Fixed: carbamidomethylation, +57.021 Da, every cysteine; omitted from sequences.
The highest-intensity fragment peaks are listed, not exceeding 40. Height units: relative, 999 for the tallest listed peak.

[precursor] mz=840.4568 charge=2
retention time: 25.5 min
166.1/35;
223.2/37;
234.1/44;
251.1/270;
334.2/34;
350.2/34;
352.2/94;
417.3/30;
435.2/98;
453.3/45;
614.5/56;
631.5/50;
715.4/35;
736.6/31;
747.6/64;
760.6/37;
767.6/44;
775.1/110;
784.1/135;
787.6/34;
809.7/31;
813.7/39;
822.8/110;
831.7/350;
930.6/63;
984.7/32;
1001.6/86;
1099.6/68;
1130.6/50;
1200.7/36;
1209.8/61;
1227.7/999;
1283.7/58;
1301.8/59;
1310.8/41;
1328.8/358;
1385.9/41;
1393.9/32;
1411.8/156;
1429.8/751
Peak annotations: y5 (631.5); y6 (760.6); y8 (930.6); y9 (1001.6); y10 (1130.6); y11 (1227.7); y12 (1328.8); y13 (1429.8); y13^2 (715.4); y14^2 (784.1); b2 (251.1); b3 (352.2); b4 (453.3); b14^2 (767.6); y7-H2O (813.7); y9-NH3 (984.7); y11-H2O (1209.8); y12-H2O (1310.8); y13-H2O (1411.8); y14-H2O^2 (775.1); b3-H2O (334.2); b4-H2O (435.2); a2 (223.2); p-H2O^2 (831.7)
Proposed sequence: LHTTPEAVAELNTRK (prob. 0.99)
PTMs: none | Chemical formula: C72H122N22O24 | Precursor mass error: -0.7 ppm | Bonds covered: 10 of 14 | Observed mass: 1678.899 Da | Stretches of unproven order: V8-A9, L11-R14

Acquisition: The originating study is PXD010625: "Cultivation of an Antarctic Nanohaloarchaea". The sample: run type: fraction series; organism: Candidatus Nanohaloarchaeum antarcticus with Halorubrum lacusprofundi (enrichment co-culture); material: cells (whole cell protein extract); extract: SDS-PAGE gel slice, in-gel trypsin digest; fraction: gel slice 95-175 kDa. The proteins were cleaved with trypsin. The spectra were recorded on Orbitrap Fusion Lumos. Expect fragment mass errors of up to 0.5 m/z.